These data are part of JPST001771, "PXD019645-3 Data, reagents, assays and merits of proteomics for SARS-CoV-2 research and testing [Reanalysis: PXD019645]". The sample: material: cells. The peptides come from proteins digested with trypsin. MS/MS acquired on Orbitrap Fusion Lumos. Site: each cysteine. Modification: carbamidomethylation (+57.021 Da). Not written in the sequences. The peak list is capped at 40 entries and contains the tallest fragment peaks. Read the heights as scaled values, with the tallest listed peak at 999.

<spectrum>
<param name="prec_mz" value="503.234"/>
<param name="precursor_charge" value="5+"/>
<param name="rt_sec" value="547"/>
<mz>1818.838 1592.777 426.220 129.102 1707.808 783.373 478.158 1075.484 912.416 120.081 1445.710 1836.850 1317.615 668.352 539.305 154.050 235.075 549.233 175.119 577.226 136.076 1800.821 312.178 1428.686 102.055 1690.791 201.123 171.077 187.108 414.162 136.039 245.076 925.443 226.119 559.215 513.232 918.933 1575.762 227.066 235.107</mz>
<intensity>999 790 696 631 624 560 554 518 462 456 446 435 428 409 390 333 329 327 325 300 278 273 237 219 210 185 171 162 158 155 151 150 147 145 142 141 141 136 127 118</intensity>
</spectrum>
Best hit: SM[+15.9949]QDVVEDFKNKYEDEINHR 0.99
Modified residues: oxidation on M2; Monoisotopic mass: 2511.1336 Da; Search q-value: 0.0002; Residues the ladder does not order: S1-M2, Q3-D4, N11-K12
Annotated peaks: E immonium at 102.055, F immonium at 120.081, Y immonium at 136.076, b2-CH4SO at 171.077, y1 at 175.119, ED-H2O internal at 227.066, b2 at 235.075, ED internal at 245.076, y2 at 312.178, b4-CH4SO at 414.162, y3 at 426.220, b4 at 478.158, b5-CH4SO at 513.232, y4 at 539.305, a5 at 549.233, b5-H2O at 559.215, b5 at 577.226, y5 at 668.352, y6 at 783.373, y7 at 912.416, y14++ at 918.933, y8 at 1075.484, y10 at 1317.615, y11-NH3 at 1428.686, y11 at 1445.710, y12-NH3 at 1575.762, y12 at 1592.777, y13-NH3 at 1690.791, y13 at 1707.808, y14-H2O at 1818.838, y14 at 1836.850